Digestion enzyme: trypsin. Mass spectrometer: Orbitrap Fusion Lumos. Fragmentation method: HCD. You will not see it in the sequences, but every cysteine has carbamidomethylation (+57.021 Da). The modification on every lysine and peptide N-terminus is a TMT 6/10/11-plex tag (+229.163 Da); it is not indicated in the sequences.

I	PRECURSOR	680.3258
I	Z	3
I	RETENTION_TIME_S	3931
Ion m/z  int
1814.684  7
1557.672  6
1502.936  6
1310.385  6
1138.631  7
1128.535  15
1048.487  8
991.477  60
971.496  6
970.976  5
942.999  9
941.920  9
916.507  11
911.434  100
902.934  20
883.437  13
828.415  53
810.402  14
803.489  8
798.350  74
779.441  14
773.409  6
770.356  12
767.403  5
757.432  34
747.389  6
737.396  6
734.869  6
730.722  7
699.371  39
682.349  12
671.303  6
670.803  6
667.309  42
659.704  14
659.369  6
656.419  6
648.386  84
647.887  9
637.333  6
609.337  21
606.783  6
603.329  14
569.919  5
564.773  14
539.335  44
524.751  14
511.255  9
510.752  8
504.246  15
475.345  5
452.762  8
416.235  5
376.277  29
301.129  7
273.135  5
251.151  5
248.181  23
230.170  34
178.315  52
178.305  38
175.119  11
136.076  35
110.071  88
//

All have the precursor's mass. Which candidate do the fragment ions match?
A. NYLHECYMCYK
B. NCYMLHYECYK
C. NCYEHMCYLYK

(B)

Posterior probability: 99%
Explained peaks:
376.277: y1
539.335: y2
699.371: y3
828.415: y4
991.477: y5
1128.535: y6
564.773: y6 2+
504.246: b2
667.309: b3
798.350: b4
911.434: b5
1048.487: b6
524.751: b6 2+
670.803: b8 2+
682.349: y3-NH3
810.402: y4-H2O
770.356: a4
883.437: a5
251.151: LH internal
273.135: HY-CO internal
301.129: HY internal
110.071: imm H
136.076: imm Y
230.170: intact tag
671.303: b8 2+ M+1